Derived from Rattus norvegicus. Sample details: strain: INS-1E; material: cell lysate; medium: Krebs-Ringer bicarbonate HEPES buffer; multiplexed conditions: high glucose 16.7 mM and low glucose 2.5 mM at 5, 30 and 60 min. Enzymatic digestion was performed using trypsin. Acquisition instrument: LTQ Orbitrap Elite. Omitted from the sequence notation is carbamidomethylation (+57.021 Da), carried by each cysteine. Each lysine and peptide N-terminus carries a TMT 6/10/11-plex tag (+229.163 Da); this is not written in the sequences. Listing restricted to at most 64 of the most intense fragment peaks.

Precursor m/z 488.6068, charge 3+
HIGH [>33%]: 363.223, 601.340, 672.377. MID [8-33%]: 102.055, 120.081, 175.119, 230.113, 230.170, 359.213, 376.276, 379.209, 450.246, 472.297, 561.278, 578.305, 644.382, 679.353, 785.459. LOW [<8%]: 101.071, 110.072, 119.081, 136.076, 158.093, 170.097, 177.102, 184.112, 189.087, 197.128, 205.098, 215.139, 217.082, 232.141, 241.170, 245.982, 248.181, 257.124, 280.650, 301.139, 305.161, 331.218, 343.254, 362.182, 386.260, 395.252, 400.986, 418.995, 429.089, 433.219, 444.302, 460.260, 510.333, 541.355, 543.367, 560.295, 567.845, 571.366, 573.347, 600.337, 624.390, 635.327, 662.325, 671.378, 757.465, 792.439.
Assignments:
175.119 → y_1
379.209 → y_3
450.246 → y_4
578.305 → y_5
679.353 → y_6
792.439 → y_7
359.213 → b_1
472.297 → b_2
601.340 → b_3
672.377 → b_4
785.459 → b_5
158.093 → y_1-NH3
305.161 → y_2-NH3
362.182 → y_3-NH3
433.219 → y_4-NH3
561.278 → y_5-NH3
662.325 → y_6-NH3
331.218 → a_1
444.302 → a_2
573.347 → a_3
644.382 → a_4
757.465 → a_5
177.102 → int(GF-CO)
197.128 → int(IT-H2O)
205.098 → int(GF)
215.139 → int(IT)
230.113 → int(TQ)
257.124 → int(QAG)
101.071 → imm. Q
102.055 → imm. E
120.081 → imm. F
230.170 → tag ion
Hits:
- EIEAITQAGFR, confident
Molecular formula: C62[13C]4H107N16[15N]O20
Precursor error: +0.2 ppm
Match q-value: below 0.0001
Taxon: Rattus norvegicus
Measured neutral mass: 1462.799 Da
Order taken from the database: G9-F10